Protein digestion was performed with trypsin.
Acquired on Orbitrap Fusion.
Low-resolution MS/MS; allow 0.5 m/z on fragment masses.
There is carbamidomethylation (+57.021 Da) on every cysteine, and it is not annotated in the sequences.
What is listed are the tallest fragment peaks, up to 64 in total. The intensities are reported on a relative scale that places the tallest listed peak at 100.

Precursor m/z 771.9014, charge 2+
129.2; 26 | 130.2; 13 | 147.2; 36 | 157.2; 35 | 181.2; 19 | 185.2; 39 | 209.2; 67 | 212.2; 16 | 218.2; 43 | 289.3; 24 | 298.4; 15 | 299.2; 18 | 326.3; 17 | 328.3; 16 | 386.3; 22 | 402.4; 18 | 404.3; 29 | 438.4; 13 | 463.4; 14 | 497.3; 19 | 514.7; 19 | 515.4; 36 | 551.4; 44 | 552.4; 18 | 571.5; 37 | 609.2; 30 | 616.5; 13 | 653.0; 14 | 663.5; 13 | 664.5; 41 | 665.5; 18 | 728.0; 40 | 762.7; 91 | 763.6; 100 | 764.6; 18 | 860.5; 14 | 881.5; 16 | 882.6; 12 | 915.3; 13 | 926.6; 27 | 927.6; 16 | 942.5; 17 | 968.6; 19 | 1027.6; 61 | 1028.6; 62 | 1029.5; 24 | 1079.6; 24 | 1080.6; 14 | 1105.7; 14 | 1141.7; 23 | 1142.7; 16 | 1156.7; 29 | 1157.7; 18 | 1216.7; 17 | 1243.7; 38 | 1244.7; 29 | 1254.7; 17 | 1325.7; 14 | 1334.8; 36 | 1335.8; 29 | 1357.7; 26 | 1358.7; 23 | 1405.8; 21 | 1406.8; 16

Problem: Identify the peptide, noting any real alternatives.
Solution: HANDTNDIFLLAAK (firm, 99%)

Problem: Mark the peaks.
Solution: 147.2 (y1 +K) | 218.2 (y2 +A) | 289.3 (y3 +A) | 402.4 (y4 +L) | 515.4 (y5 +L) | 1105.7 (y10) | 1334.8 (y12 +ND) | 1405.8 (y13 +A) | 209.2 (b2 +HA) | 438.4 (b4 +ND) | 881.5 (b8) | 1028.6 (b9 +F) | 514.7 (b9++) | 1141.7 (b10 +L) | 571.5 (b10++) | 1254.7 (b11 +L) | 1325.7 (b12 +A) | 663.5 (b12++) | 129.2 (y1-H2O) | 181.2 (a2) | 762.7 (prec-H2O++) | 1029.5 (b9 iso1) | 1142.7 (b10 iso1) | 1335.8 (y12 iso1) | 1406.8 (y13 iso1)

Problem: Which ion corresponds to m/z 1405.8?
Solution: m/z 1405.8 is assigned as y13, that is, the last 13 residues (ANDTNDIFLLAAK), charge 1+.

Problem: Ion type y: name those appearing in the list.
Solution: y1, y2, y3, y4, y5, y10, y12 and y13.

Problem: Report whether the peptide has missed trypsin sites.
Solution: Count: 0.